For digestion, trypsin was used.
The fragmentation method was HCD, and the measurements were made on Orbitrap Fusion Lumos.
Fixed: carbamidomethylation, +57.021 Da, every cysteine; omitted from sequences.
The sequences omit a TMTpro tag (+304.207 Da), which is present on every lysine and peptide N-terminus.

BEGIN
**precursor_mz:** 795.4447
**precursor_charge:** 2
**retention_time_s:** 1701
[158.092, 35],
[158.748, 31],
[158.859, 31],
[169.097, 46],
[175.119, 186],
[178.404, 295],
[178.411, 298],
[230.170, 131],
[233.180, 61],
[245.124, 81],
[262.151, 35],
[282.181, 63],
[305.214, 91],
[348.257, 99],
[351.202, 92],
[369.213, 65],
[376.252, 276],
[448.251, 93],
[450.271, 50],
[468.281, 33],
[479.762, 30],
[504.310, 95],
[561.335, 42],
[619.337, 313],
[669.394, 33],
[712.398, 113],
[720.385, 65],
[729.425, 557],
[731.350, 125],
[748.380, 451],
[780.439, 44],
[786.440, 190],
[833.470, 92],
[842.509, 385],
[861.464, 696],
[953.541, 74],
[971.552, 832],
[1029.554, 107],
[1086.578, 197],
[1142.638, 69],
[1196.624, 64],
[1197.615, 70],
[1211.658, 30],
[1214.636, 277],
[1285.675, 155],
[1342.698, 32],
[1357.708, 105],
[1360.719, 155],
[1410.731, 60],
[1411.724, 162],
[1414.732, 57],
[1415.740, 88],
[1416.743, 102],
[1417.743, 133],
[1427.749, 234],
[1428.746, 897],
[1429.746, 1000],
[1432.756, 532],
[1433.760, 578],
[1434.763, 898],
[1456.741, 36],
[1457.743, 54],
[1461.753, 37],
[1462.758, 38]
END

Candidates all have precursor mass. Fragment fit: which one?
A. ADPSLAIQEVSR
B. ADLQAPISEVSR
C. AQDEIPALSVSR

C fits best. How many b and y ions does each candidate match? 4 for A, 4 for B and 16 for C.

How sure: 99%
Assigned peaks: 175.12 is y1; 262.15 is y2; 448.25 is y4; 561.34 is y5; 729.43 is y7; 842.51 is y8; 971.55 is y9; 1086.58 is y10; 1214.64 is y11; 376.25 is b1; 504.31 is b2; 619.34 is b3; 748.38 is b4; 861.46 is b5; 1029.55 is b7; 1142.64 is b8; 158.09 is y1-NH3; 245.12 is y2-NH3; 712.40 is y7-NH3; 953.54 is y9-H2O; 1196.62 is y11-H2O; 1197.62 is y11-NH3; 731.35 is b4-NH3; 1211.66 is b9-H2O; 348.26 is a1; 720.39 is a4; 833.47 is a5; 786.44 is precursor-H2O++; 169.10 is internal PA; 282.18 is internal IPA; 369.21 is internal PALS; 468.28 is internal PALSV; 305.21 is whole tag